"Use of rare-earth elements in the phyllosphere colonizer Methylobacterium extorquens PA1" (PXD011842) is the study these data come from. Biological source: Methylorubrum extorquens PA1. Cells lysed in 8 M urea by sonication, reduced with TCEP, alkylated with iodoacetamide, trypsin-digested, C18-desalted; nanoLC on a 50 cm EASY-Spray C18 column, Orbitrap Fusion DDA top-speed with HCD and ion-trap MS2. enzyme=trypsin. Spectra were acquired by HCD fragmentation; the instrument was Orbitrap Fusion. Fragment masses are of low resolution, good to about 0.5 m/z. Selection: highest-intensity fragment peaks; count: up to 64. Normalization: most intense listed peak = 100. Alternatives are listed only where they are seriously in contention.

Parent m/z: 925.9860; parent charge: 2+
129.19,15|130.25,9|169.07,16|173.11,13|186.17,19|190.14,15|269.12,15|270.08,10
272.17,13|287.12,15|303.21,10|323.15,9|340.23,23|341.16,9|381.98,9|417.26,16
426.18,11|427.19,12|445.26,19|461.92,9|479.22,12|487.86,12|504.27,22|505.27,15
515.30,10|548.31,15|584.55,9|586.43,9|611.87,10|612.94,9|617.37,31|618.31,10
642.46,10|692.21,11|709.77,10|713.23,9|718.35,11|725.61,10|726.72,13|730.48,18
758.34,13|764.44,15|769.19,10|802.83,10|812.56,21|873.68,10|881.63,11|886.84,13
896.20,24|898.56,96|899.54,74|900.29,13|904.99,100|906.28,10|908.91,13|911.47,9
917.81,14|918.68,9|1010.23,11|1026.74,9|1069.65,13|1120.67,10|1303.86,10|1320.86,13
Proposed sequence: GQTASSSYK[Carbamyl]PALLSNGVK
ID confidence: 0.90
Modified residues: carbamylation on K9
Formula: C79H131N23O28
Matched intensity: 34%
Bonds covered: 10 of 17
Protein match: Elongation factor P (efp, B7KT38)
Location: 143-160
Taxon: Methylorubrum extorquens
Measured neutral mass: 1849.957 Da
Residues whose order the peaks leave open: G1-Q2, A4-S5, S6-Y8, P10-A11, G16-K18
Ion assignments:
  898.56 y9
  617.37 y6
  340.23 b4-H2O
  504.27 y5
  186.17 b2
  445.26 b5
  730.48 y7
  169.07 b2-NH3
  417.26 y4
  129.19 y1-H2O
  287.12 b3
  269.12 b3-H2O
  1069.65 y10
  427.19 b5-H2O
  515.30 b6-NH3
  618.31 y6 M+1
  303.21 y3